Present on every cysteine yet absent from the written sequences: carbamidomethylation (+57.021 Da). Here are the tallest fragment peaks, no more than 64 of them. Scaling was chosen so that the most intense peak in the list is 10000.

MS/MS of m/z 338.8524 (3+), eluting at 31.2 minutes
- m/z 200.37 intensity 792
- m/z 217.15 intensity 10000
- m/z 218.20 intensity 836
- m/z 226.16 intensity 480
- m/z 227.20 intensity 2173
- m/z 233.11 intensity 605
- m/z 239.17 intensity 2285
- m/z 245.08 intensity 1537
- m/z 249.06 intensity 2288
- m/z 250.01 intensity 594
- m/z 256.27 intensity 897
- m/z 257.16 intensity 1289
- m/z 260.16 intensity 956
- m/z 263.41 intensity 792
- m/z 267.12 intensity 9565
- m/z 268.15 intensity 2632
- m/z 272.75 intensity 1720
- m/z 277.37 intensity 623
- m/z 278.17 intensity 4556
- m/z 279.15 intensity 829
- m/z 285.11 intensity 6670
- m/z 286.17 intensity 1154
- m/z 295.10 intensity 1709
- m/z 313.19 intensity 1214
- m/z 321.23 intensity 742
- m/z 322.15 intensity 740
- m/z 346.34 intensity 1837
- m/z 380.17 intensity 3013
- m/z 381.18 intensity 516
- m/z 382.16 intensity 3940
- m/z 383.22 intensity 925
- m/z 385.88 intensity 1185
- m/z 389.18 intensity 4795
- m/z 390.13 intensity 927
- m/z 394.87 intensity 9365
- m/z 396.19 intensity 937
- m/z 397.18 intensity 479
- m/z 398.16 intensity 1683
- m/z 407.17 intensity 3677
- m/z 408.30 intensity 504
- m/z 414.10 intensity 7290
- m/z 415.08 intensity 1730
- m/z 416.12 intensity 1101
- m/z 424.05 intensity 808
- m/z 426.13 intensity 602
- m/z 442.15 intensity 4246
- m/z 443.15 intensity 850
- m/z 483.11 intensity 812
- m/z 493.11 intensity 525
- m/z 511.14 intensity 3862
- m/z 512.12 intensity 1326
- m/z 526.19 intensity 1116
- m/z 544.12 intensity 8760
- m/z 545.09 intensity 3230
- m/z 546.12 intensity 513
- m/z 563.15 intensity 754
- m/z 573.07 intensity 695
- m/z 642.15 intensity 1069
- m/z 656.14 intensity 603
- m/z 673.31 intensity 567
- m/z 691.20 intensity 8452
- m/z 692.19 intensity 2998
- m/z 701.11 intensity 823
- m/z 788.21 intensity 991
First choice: LIPFHEMK
Certainty: confident, 98%
Elemental formula: C48H75N11O11S
Explained intensity: 35%
Backbone bonds with an ion: 5 of 7
Source protein: 6-carboxyhexanoate--CoA ligase (bioW, P53559)
Residues: 33-40
Taxon: Bacillus subtilis
Neutral mass: 1013.535 Da
Annotated peaks: [(227.20, "b(2)"), (260.16, "y(2)-H2O"), (272.75, "y(4)++"), (278.17, "y(2)"), (346.34, "y(5)++"), (394.87, "y(6)++"), (407.17, "y(3)"), (408.30, "y(3) 13C"), (526.19, "y(4)-H2O"), (544.12, "y(4)"), (545.09, "y(4) 13C"), (673.31, "y(5)-H2O"), (691.20, "y(5)"), (692.19, "y(5) 13C"), (788.21, "y(6)")]

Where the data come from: Species: Bacillus subtilis subsp. subtilis NCIB 3610 = ATCC 6051 = DSM 10. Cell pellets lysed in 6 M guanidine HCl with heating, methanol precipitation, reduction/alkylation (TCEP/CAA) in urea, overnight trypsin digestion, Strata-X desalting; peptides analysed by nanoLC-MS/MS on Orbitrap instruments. Experimental condition: strain: NCIB 3610; material: pellicle biofilm cells; time: 28 h. Digestion enzyme: trypsin. Fragmentation used: HCD. Fragments were measured at unit resolution, so match them within 0.5 m/z.